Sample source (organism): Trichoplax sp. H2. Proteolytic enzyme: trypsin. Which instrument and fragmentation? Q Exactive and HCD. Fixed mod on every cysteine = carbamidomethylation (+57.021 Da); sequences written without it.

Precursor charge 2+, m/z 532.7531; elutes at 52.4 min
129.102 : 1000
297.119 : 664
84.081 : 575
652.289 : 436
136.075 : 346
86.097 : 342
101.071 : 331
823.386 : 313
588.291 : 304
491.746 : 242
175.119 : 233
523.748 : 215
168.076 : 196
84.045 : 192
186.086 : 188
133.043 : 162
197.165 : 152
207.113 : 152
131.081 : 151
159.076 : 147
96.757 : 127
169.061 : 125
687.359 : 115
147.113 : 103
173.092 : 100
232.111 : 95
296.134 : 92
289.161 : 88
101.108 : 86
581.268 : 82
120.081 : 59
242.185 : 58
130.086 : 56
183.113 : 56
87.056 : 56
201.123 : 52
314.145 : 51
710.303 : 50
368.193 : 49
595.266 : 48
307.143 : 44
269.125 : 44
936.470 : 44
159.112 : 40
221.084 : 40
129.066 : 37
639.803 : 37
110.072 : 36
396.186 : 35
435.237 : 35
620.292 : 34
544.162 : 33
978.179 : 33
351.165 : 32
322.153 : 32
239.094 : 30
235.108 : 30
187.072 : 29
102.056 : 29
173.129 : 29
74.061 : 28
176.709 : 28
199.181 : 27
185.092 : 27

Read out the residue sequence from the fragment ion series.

Given a precursor m/z of 532.7531 and a charge of 2+, the neutral mass equals 1063.492 Da.

y-ion series, C-terminus onward, starting at 19.018 (water plus a proton):
y1 175.119: +156.101 = R
y2 322.153: +147.034 = M(+15.99)
y3 435.237: +113.084 = L/I
y4 595.266: +160.029 = C(+57.02)
y5 652.289: +57.023 = G
The last y ion falls 412.21 short of MH+, which corresponds to a gap, left open

Starting from a proton (1.007), the b series reads from the N-terminus:
b2 186.086: +185.079 = a gap (could be A + N, or G + Q, in either order)
b3 314.145: +128.059 = Q

Across the two ladders, b 314.145 to the complement of y 652.289: 99.07 = V

Result: <185.079>QVGCLM(ox)R, incomplete where a mass is shown. Mass does not tell L from I, so L stands for either.

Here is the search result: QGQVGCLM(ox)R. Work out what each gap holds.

185.079 = QG (calculated 185.080)
Peptide mass: 1063.490 Da (calculated).

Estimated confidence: 0.99
Fragment annotation: 84.045 -> immonium Q-NH3; 86.097 -> immonium L/I; 101.071 -> a1; 133.043 -> immonium C(cam); 168.076 -> b2-H2O; 169.061 -> b2-NH3; 175.119 -> y1; 186.086 -> b2; 296.134 -> b3-H2O; 297.119 -> b3-NH3; 314.145 -> b3; 322.153 -> y2; 396.186 -> b4-NH3; 435.237 -> y3; 523.748 -> prec-H2O++; 588.291 -> y5-CH4SO; 595.266 -> y4; 652.289 -> y5; 687.359 -> y6-CH4SO